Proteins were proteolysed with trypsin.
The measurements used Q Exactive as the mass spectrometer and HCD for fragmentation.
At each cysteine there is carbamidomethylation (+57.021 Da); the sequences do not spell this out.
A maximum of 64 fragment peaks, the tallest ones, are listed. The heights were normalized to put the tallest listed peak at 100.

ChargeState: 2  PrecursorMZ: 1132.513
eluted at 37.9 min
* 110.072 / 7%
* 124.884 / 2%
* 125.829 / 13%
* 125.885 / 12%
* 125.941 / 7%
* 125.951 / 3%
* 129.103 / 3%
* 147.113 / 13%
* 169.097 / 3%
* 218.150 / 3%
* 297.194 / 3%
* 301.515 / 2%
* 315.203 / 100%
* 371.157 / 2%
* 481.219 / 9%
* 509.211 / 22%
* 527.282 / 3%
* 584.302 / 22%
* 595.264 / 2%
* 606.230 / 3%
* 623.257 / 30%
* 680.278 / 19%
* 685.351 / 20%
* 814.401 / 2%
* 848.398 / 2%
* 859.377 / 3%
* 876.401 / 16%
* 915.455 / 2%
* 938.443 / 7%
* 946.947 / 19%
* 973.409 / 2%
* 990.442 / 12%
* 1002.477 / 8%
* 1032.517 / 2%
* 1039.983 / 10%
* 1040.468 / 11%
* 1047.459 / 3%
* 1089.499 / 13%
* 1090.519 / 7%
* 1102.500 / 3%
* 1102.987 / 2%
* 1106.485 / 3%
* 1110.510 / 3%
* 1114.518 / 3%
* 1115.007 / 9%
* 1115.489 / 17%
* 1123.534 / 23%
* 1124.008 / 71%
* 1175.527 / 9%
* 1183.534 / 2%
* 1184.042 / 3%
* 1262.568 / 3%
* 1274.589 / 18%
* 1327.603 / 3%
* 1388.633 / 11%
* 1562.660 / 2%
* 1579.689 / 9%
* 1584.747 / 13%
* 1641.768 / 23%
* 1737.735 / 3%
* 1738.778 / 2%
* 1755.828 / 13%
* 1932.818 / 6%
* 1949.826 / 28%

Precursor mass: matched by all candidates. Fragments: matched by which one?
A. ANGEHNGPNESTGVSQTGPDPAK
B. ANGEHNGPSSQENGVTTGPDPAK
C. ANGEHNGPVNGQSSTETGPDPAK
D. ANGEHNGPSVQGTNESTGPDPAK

Select C (ANGEHNGPVNGQSSTETGPDPAK). Matched b and y ions per candidate: 17 for A, 17 for B, 28 for C and 17 for D.

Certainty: almost certain, 99%
Annotation:
y1: 147.113
y2: 218.150
y3: 315.203
y5: 527.282
y6: 584.302
y7: 685.351
y8: 814.401
y9: 915.455
y10: 1002.477
y11: 1089.499
y13: 1274.589
y14: 1388.633
y16: 1584.747
y17: 1641.768
y18: 1755.828
y19(2+): 946.947
y21(2+): 1039.983
b5: 509.211
b6: 623.257
b7: 680.278
b9: 876.401
b10: 990.442
b11: 1047.459
b12: 1175.527
b13: 1262.568
b16: 1579.689
b18: 1737.735
b20: 1949.826
y1-18: 129.103
y3-18: 297.194
y18-17: 1738.778
y19-17(2+): 938.443
b6-17: 606.230
b9-17: 859.377
b10-17: 973.409
b16-17: 1562.660
b20-17: 1932.818
a5: 481.219
a6: 595.264
a9: 848.398
precursor-17(2+): 1124.008
int(PA): 169.097
int(TGPD): 371.157
H immonium: 110.072